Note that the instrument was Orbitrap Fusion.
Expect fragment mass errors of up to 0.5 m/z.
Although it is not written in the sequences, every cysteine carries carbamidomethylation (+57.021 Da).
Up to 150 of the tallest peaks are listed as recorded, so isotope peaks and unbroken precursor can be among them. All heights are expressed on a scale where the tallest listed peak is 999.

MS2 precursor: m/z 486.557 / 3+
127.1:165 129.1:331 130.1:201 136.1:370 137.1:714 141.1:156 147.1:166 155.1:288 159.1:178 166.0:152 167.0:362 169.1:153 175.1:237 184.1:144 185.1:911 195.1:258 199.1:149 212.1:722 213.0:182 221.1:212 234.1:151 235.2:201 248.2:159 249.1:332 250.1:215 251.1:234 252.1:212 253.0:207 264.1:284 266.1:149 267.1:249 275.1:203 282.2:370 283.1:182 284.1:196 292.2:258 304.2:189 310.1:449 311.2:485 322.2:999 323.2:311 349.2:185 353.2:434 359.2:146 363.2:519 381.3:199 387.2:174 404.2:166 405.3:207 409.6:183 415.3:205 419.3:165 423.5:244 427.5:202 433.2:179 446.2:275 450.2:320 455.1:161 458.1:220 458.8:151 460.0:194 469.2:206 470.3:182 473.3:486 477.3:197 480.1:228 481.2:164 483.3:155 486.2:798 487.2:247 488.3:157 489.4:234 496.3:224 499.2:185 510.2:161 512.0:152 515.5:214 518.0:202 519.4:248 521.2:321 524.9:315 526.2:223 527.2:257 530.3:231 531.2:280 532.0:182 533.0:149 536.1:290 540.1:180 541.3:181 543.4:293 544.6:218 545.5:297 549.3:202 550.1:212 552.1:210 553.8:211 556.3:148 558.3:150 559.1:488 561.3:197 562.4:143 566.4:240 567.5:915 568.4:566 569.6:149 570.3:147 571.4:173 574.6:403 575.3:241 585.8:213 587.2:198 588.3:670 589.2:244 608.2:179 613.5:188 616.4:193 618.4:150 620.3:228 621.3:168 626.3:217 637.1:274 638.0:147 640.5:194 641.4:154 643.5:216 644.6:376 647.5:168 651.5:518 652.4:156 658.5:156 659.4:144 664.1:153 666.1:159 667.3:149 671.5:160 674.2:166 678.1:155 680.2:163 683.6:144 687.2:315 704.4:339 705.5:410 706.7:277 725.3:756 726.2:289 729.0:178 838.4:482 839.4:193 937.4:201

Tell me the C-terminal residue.
Residue: arginine (R).

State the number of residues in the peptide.
12 residues in total.

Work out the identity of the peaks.
185.1 → y1 +R[+10.0083]
473.3 → y3 +CQ
588.3 → y4 +D
725.3 → y5 +H
363.2 → y5²⁺
838.4 → y6 +L
937.4 → y7 +V
469.2 → y7²⁺
643.5 → y10²⁺ +HPN
310.1 → b3 +DGH
521.2 → b5 +PN
620.3 → b6 +V
570.3 → y4-H2O
155.1 → b2-H2O
282.2 → a3
589.2 → y4 13C
726.2 → y5 13C
839.4 → y6 13C

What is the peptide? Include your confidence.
{"DGHPNVLHDCQR[+10.0083]": "99%"}

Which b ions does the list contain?
b3, b5 and b6.

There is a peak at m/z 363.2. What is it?
Ion y5²⁺ is the peak at m/z 363.2: the last 5 residues (HDCQR), charge 2+.

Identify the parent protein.
Huntingtin-interacting protein 1-related protein (HIP1R, O75146), residues 96 to 107.